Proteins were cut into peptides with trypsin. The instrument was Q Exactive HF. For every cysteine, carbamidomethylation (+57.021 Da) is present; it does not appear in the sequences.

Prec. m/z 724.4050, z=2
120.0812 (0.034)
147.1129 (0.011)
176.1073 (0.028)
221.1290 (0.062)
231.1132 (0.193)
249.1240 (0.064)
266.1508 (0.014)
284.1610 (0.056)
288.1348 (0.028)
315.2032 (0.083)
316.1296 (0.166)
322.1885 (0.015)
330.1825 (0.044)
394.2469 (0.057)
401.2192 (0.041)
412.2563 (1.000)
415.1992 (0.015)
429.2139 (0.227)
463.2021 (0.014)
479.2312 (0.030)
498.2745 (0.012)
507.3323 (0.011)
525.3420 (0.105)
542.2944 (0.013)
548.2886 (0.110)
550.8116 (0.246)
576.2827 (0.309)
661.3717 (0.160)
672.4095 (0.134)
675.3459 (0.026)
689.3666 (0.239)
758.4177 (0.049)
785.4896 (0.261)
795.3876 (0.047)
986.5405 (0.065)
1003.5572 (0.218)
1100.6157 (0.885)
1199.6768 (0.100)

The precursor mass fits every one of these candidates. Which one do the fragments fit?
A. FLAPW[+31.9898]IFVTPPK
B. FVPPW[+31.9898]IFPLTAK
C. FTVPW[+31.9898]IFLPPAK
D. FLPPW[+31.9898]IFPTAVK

Option C: FTVPW[+31.9898]IFLPPAK. Matched b and y fragment ions: 1 for A, 1 for B, 11 for C and 1 for D.

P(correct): 90%
Labelled peaks: imm F 120.0812, y1 147.1129, a2 221.1290, b2-H2O 231.1132, b2 249.1240, PPA internal 266.1508, PW[+31.9898]-CO internal 288.1348, y3 315.2032, PW[+31.9898] internal 316.1296, b3-H2O 330.1825, y4-H2O 394.2469, y4 412.2563, VPW[+31.9898] internal 415.1992, PW[+31.9898]I internal 429.2139, W[+31.9898]IF internal 479.2312, y5 525.3420, y9-NH3^2 542.2944, y9^2 550.8116, PW[+31.9898]IF internal 576.2827, y6 672.4095, PW[+31.9898]IFL internal 689.3666, y7 785.4896, y8-NH3 986.5405, y8 1003.5572, y9 1100.6157, y10 1199.6768